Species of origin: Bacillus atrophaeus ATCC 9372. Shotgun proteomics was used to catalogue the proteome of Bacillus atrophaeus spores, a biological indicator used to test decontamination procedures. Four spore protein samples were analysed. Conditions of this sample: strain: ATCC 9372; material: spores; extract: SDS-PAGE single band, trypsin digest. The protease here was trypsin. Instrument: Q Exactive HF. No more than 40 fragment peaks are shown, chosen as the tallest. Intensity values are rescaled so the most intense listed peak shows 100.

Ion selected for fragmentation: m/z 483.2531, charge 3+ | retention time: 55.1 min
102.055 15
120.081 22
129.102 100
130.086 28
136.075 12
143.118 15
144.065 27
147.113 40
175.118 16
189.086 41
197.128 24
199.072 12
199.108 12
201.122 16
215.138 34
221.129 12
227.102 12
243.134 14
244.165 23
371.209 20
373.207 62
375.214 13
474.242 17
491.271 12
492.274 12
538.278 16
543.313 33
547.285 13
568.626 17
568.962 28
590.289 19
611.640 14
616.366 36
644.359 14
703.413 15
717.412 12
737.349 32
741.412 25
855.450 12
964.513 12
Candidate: DTTFKNPTGLPEK
Estimated confidence: 0.99
Next best: nothing close
Modifications: none
Molecular formula: C64H102N16O22
Monoisotopic mass: 1446.7355 Da
Mass error: +1.4 ppm
Matched intensity: 50%
Cleavages seen: 7 of 12
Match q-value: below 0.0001
From protein: serine-type D-Ala-D-Ala carboxypeptidase (BATR1942_10020, A0ABM5LYH5)
Measured neutral mass: 1446.737 Da
Order not shown by the fragments: D1-F4, G9-L10, P11-E12
Labelled peaks:
102.055 15 Imm-E
120.081 22 Imm-F
129.102 100 y1-H2O
130.086 28 y1-NH3
136.075 12 ?
143.118 15 ?
144.065 27 ?
147.113 40 y1
175.118 16 ?
189.086 41 a2
197.128 24 ?
199.072 12 b2-H2O
199.108 12 ?
201.122 16 ?
215.138 34 ?
221.129 12 ?
227.102 12 ?
243.134 14 ?
244.165 23 ?
371.209 20 y7++
373.207 62 y3
375.214 13 ?
474.242 17 ?
491.271 12 ?
492.274 12 y9++
538.278 16 b10++
543.313 33 y5
547.285 13 ?
568.626 17 ?
568.962 28 ?
590.289 19 ?
611.640 14 ?
616.366 36 ?
644.359 14 y6
703.413 15 ?
717.412 12 ?
737.349 32 ?
741.412 25 y7
855.450 12 y8
964.513 12 ?